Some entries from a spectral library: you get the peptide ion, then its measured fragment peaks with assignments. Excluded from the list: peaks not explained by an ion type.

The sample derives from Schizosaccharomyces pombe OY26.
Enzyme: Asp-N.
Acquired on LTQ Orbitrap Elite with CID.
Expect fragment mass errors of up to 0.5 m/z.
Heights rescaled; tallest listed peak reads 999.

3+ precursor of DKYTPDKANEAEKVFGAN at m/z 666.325
225.99 <122> <b2-H2O>, 244.08 <81> <b2 or y3-NH3>, 389.20 <83> <b3-H2O>, 407.16 <84> <b3>, 508.24 <132> <b4>
581.80 <56> <b10 2+>, 628.16 <340> <y17 3+>, 635.35 <110> <y6>, 636.26 <58> <y6 M+1>, 639.64 <175> <y12 2+>
720.21 <52> <b6>, 745.78 <862> <b13 2+ or y14 2+>, 764.40 <113> <y7>, 796.22 <752> <y15 2+>, 835.39 <182> <y8>
836.32 <62> <y8 M+1>, 869.10 <430> <b15 2+>, 877.77 <999> <y16 2+>, 933.26 <402> <b17 2+>
Chance of being right: 0.99